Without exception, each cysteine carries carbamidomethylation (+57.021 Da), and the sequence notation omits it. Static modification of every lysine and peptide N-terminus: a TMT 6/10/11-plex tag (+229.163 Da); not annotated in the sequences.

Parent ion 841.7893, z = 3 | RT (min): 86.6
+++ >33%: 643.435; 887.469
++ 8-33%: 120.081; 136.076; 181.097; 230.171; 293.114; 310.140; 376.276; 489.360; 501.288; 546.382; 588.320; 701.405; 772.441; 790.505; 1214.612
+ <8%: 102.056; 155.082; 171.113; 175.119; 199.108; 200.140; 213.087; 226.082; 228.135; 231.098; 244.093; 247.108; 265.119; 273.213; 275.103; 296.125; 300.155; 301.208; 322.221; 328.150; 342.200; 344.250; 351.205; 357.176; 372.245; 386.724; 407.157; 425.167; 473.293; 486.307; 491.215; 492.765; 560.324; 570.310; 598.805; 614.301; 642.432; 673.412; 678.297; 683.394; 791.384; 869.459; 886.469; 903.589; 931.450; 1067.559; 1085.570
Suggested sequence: AAESLADPTEYENLFPGLK, confident
Modifications: only the fixed ones
Molecular formula: C109[13C]8H181N23[15N]2O36
Calculated mass: 2522.3310 Da
Cleavages seen: 15 of 18
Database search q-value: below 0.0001
From protein: Coatomer subunit beta' (Copb2, O55029)
Position in protein: 784-802
Species: Mus musculus
Peak annotations:
  887.469 b7
  643.435 y4
  376.276 y1
  772.441 b6
  701.405 b5
  588.320 b4
  230.171 cleaved tag
  136.076 Y immonium
  546.382 y3
  790.505 y5
  501.288 b3
  181.097 PT-H2O internal
  310.140 PTE-H2O internal
  489.360 y2
  1214.612 b10
  120.081 F immonium
  293.114 EY internal
  301.208 b1
  328.150 PTE internal
  265.119 EY-CO internal
  673.412 a5
  372.245 b2
  199.108 PT internal
  322.221 y4++
  570.310 b4-H2O
  155.082 PG internal
  171.113 GL internal
  102.056 E immonium
  407.157 YEN internal
  683.394 b5-H2O
  869.459 b7-H2O
  244.093 EN internal
  1085.570 b9
  1067.559 b9-H2O
  213.087 DP internal
  200.140 NL-CO internal
  226.082 EN-H2O internal
  273.213 a1
  473.293 a3
  228.135 NL internal
  275.103 EY-H2O internal
  231.098 TE internal
  357.176 ENL internal
  300.155 LAD internal
  491.215 PTEY internal
  344.250 a2
  560.324 a4
  903.589 y6

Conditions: In terms of species, the sample is from Mus musculus. The sample: material: skeletal muscle. Digest: trypsin. Note that the instrument was Q Exactive HF.